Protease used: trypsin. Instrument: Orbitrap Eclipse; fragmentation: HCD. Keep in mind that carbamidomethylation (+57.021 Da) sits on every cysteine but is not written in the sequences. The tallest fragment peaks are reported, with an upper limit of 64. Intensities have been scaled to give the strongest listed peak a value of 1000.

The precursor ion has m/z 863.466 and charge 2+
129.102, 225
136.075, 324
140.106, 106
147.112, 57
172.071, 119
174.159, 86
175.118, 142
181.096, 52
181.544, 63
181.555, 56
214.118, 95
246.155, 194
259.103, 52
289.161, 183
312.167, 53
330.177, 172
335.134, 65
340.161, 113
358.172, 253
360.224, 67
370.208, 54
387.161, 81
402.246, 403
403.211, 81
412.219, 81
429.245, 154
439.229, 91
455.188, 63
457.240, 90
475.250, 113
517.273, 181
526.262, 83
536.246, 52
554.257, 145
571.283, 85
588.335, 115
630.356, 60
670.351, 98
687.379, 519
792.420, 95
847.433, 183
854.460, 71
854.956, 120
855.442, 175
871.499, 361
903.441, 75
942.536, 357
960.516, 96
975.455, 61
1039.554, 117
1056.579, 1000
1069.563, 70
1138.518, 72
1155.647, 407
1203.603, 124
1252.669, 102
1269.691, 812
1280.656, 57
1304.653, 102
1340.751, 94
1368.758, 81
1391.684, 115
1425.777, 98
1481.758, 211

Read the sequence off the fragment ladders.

With m/z 863.466 and charge 2+, the precursor has a neutral mass of 1724.917 Da.

y-ion ladder, read starting at the C-terminus, from H2O plus a proton (19.018):
y1 175.118: +156.100 = R
y? 289.161: +114.043 = possibly N, or G + G
y? 402.246: +113.085 = L/I
y? 517.273: +115.027 = D
y? 630.356: +113.083 = L/I
y? 687.379: +57.023 = G
y? 871.499: +184.120 = maybe A + L/I; order not shown
y? 942.536: +71.037 = A
y? 1056.579: +114.043 = N
y? 1155.647: +99.068 = V
y? 1269.691: +114.044 = N
y? 1368.758: +99.067 = V
y? 1425.777: +57.019 = G
Delta (MH+ - last y): 300.15 = a stretch of undetermined residues

b series, read from the N-terminus, beginning at a proton (1.007):
b? 214.118: +213.111 = maybe G + R, or N + V; order not shown
b? 358.172: +144.054 = maybe G + S; order not shown
b? 457.240: +99.068 = V
b? 571.283: +114.043 = N
b? 670.351: +99.068 = V
b? 1039.554: +369.203 = a stretch of undetermined residues

Across the two ladders, b 214.118 to the complement of y 1425.777: 87.04 = S

Reading, N- to C-terminus: (213.111 Da)SGVNVNA(184.120 Da)GLDL(114.043 Da)R (unresolved stretches are given as masses). Any L could be I.

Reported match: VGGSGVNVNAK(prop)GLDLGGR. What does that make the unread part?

The gap of 213.111 is VGG, calculated 213.111.
The gap of 184.120 is K(prop), calculated 184.121.
The gap of 114.043 is GG, calculated 114.043.
The peptide's calculated mass is 1724.917 Da.

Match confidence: 0.90
Interpreted peaks: 129.102 = a2, 175.118 = y1, 214.118 = b3, 259.103 = internal-GGSG, 289.161 = y3, 330.177 = a5, 340.161 = b5-H2O, 358.172 = b5, 370.208 = internal-NAK(prop), 402.246 = y4, 429.245 = a6, 439.229 = b6-H2O, 457.240 = b6, 517.273 = y5, 554.257 = b7-NH3, 571.283 = b7, 630.356 = y6, 670.351 = b8, 687.379 = y7, 854.460 = precursor-H2O^2+, 854.956 = precursor-NH3^2+, 871.499 = y8, 942.536 = y9, 1039.554 = b11, 1056.579 = y10, 1155.647 = y11, 1252.669 = y12-NH3, 1269.691 = y12, 1368.758 = y13, 1425.777 = y14